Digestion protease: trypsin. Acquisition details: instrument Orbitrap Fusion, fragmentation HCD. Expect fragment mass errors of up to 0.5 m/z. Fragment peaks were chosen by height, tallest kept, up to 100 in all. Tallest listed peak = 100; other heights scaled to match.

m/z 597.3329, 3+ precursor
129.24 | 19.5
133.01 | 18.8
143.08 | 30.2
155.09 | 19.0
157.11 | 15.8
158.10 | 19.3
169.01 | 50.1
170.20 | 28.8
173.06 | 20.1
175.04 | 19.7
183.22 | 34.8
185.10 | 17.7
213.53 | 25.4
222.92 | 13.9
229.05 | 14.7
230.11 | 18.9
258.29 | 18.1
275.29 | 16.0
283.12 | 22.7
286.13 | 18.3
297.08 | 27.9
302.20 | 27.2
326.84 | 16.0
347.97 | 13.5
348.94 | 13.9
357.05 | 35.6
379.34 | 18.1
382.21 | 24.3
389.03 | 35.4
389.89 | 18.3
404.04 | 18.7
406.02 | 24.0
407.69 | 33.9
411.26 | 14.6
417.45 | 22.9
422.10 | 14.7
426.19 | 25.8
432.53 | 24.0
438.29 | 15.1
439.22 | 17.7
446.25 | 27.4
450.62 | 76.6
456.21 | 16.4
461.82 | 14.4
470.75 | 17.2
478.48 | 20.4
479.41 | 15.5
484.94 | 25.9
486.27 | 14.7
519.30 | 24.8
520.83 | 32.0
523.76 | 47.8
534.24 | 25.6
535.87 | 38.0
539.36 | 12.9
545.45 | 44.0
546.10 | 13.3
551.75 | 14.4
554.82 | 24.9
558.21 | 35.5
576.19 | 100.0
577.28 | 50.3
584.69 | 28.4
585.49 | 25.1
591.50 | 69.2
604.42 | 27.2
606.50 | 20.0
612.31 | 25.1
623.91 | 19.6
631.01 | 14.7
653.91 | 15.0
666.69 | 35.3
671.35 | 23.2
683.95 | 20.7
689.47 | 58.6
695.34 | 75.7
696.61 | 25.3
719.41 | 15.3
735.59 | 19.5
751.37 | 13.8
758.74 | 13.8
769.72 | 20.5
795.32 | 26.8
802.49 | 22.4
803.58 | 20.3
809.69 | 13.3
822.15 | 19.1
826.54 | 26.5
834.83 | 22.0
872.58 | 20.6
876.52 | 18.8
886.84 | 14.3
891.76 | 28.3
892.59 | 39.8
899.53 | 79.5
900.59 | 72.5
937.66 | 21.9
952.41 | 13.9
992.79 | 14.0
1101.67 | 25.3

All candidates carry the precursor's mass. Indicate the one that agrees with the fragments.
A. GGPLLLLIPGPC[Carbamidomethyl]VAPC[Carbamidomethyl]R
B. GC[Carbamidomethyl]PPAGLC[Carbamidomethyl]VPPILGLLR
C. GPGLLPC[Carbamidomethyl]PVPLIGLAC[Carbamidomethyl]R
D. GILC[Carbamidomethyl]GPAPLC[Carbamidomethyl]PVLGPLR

C fits best.

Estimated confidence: 0.99
Ions assigned: 576.19 is y(5), 899.53 is y(8), 450.62 is y(8)++, 695.34 is b(7), 591.50 is p-H2O+++, 689.47 is y(6), 577.28 is y(5) 13C, 558.21 is y(5)-H2O, 446.25 is b(9)++, 1101.67 is b(11), 519.30 is y(4), 406.02 is y(3), 671.35 is y(6)-H2O, 802.49 is y(7), 175.04 is y(1), 155.09 is b(2), 157.11 is y(1)-H2O, 438.29 is b(5)